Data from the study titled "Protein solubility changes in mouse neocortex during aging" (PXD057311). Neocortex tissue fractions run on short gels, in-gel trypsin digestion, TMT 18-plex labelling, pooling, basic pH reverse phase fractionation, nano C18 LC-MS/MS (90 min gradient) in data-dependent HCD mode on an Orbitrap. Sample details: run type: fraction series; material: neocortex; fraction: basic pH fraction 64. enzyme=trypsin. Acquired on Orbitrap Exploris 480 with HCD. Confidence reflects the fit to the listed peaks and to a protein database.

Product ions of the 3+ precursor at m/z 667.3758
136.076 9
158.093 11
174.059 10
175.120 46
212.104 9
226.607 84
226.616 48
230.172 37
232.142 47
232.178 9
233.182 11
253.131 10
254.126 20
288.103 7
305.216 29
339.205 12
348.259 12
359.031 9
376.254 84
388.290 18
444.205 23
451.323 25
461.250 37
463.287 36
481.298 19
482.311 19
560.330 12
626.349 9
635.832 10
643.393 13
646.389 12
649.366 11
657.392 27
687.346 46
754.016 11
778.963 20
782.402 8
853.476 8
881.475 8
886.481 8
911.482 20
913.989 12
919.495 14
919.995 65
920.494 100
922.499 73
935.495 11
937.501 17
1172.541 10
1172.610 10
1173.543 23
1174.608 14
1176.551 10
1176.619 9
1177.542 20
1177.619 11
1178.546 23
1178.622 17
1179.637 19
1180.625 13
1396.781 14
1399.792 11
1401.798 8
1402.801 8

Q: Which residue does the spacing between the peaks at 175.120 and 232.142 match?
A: They sit 57.022 apart, and that matches glycine (G) (residue mass 57.021).

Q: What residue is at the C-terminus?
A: Arginine, symbol R.

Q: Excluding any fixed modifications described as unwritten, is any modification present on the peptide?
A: Yes. On the peptide: acetylation on the N-terminus and a TMTpro tag on K8.

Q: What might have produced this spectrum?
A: {"[+42.0106]-MNRPIQVK[+304.2071]PAASEGR": "very strong, 99%"}

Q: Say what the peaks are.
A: 175.120 is y1+, 232.142 is y2+, 687.346 is y7+, 560.330 is y8++, 778.963 is y12++, 174.059 is b1+, 288.103 is b2+, 444.205 is b3+, 782.402 is b6+, 881.475 is b7+, 657.392 is b8++, 158.093 is y1-NH3+, 853.476 is a7+, 305.216 is intact tag

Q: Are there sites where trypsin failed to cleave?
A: It has none.

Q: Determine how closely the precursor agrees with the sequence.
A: theoretical_mz=667.3725; error=+4.9 ppm.

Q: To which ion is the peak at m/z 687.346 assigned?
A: Peak m/z 687.346 -> y7+: the last 7 residues (PAASEGR), charge 1+.